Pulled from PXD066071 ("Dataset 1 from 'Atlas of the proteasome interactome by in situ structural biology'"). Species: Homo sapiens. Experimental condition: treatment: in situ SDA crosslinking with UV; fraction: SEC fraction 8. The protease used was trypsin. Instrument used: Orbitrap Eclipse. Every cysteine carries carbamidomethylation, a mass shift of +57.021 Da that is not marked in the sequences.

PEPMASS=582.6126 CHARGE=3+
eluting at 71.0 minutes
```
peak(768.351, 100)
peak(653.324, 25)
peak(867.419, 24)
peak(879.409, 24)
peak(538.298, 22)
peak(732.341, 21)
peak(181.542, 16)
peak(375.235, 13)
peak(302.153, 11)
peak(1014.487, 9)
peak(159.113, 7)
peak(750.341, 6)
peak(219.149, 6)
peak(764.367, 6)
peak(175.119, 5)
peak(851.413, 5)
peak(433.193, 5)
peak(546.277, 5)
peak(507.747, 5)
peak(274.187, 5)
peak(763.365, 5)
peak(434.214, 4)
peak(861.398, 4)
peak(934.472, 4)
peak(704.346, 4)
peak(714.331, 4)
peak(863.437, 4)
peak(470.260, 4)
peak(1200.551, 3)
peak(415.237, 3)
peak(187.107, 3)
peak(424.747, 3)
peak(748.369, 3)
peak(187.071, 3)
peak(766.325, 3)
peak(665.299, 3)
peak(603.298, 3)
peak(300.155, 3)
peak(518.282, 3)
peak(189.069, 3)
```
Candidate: MGLMLGEFVDDYTVR (0.99)
Mass error: -0.3 ppm; Backbone bonds with an ion: 13 of 14; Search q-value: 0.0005; From protein: 26S proteasome non-ATPase regulatory subunit 14 (PSMD14, O00487); Species: Homo sapiens; Termini: one end was not made by the enzyme; Order not shown by the fragments: M1-G2
Identified fragments:
- y1, 175.12
- internal-GE, 187.07
- b2, 189.07
- y2, 274.19
- internal-LGE, 300.16
- b3, 302.15
- y3, 375.24
- internal-GLML, 415.24
- b4, 433.19
- y7^2+, 434.21
- y8^2+, 507.75
- a5, 518.28
- y4, 538.30
- b5, 546.28
- b6, 603.30
- y5, 653.32
- a7, 704.35
- b7-H2O, 714.33
- b7, 732.34
- y6-H2O, 750.34
- y6, 768.35
- a8, 851.41
- b8-H2O, 861.40
- y7, 867.42
- b8, 879.41
- y8, 1014.49
- y10, 1200.55